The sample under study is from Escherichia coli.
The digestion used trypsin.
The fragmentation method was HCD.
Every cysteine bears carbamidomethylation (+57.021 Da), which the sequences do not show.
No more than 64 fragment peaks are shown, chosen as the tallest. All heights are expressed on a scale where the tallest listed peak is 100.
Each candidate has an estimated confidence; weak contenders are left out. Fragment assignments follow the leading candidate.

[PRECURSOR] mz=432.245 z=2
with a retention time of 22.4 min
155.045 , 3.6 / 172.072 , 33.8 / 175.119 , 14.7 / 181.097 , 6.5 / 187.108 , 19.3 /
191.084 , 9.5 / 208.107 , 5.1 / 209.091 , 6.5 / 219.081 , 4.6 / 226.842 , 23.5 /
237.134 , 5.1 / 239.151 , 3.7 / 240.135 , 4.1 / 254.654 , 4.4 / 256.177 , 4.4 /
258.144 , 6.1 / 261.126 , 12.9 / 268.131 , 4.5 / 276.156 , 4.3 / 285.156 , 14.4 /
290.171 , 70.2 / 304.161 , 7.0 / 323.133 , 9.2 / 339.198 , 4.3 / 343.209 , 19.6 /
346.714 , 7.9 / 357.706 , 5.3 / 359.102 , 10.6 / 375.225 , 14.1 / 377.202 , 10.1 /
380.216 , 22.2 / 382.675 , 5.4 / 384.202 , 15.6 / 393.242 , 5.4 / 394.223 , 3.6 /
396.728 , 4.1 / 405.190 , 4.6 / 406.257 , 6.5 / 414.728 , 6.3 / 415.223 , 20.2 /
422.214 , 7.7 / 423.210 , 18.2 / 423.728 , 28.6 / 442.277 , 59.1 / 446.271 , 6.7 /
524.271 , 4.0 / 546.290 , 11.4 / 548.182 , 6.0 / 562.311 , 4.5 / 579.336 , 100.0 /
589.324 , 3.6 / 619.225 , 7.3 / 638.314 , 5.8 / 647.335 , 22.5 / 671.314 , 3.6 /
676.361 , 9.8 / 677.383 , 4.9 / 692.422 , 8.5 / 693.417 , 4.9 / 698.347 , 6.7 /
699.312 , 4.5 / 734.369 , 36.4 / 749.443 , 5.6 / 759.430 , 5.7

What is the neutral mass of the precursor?
Subtract 1.00728 from the m/z and multiply the result by 2: 862.475 Da.

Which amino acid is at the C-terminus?
Alanine, written A.

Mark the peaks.
187.108 → y2 +PA
343.209 → y3 +R
442.277 → y4 +V
579.336 → y5 +H
290.171 → y5++
692.422 → y6 +L
346.714 → y6++
749.443 → y7 +G
375.225 → y7++
172.072 → b2 +NG
285.156 → b3 +L
422.214 → b4 +H
677.383 → b6 +VR
339.198 → b6++
562.311 → y5-NH3
155.045 → b2-NH3
268.131 → b3-NH3
405.190 → b4-NH3
423.728 → precursor-NH3++
237.134 → int. HV
256.177 → int. VR

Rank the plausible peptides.
NGLHVRPA
Assignment confidence: 0.99

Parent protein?
PEP-dependent dihydroxyacetone kinase, phosphoryl donor subunit DhaM (dhaM, P37349), residues 166 to 173.

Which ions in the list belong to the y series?
y2, y3, y4, y5, y6 and y7.